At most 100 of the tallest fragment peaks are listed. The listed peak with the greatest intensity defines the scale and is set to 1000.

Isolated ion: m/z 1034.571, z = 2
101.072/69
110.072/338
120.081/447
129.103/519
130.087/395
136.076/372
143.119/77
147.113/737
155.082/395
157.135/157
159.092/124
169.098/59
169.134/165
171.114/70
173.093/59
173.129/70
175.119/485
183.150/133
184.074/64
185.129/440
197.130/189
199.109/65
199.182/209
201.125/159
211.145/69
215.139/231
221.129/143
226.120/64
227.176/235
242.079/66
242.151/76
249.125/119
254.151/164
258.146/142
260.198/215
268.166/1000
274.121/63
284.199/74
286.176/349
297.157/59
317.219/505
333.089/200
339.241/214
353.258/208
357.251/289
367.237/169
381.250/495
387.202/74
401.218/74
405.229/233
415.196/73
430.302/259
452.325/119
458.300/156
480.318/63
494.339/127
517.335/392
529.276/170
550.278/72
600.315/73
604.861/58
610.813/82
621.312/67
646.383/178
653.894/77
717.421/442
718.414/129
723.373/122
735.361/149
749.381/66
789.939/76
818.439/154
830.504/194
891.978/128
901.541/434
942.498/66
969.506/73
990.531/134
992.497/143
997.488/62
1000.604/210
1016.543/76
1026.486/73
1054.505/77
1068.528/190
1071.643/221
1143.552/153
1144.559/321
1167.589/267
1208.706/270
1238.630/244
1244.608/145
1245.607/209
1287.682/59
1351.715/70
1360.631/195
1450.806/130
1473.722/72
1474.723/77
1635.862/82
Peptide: LATFGGAGGQHAVAIAESLGIK
Match probability: 90%
Modifications: none
Calculated mass: 2067.1113 Da
Bonds covered: 17 of 21
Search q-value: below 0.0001
Protein's organism: Neurospora crassa
Measured neutral mass: 2067.127 Da
Fragment assignments: imm(Q) at 101.07 | imm(H) at 110.07 | imm(F) at 120.08 | y1-H2O+ at 129.10 | y1-NH3+ at 130.09 | internal AV-CO at 143.12 | y1+ at 147.11 | internal AT-H2O at 155.08 | a2+ at 157.14 | internal AV at 171.11 | internal AT at 173.09 | internal SL-CO at 173.13 | b2+ at 185.13 | internal SL at 201.13 | internal TF-CO at 221.13 | internal AVA at 242.15 | internal TF at 249.13 | internal SLG at 258.15 | y2+ at 260.20 | b3-H2O+ at 268.17 | internal VAI at 284.20 | b3+ at 286.18 | y3+ at 317.22 | y4+ at 430.30 | y5+ at 517.34 | b6-H2O+ at 529.28 | b7-H2O+ at 600.32 | y12++ at 604.86 | b14-H2O++ at 610.81 | y6+ at 646.38 | y7+ at 717.42 | y17++ at 789.94 | y18++ at 818.44 | y8+ at 830.50 | y19++ at 891.98 | y9+ at 901.54 | y20++ at 942.50 | y21-NH3++ at 969.51 | b11+ at 997.49 | y10+ at 1000.60 | b12+ at 1068.53 | y11+ at 1071.64 | b13+ at 1167.59 | y12+ at 1208.71 | b14+ at 1238.63 | b15+ at 1351.72 | y15+ at 1450.81 | y18+ at 1635.86

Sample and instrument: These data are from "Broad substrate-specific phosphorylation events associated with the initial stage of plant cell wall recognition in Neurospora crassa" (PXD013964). organism=Neurospora crassa. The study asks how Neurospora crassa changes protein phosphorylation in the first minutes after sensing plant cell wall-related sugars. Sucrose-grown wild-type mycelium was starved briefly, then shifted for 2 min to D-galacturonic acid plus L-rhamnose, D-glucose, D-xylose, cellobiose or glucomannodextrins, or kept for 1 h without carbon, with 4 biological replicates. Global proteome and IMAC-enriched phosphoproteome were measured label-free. Sample details: strain: FGSC 2489; genotype: wild type; medium: Vogel's salts, pre-grown on 2% sucrose; treatment: D-galacturonic acid + L-rhamnose; dose: 1 mM each; time: 2 minute. Enzyme: trypsin. Spectrometer: Q Exactive.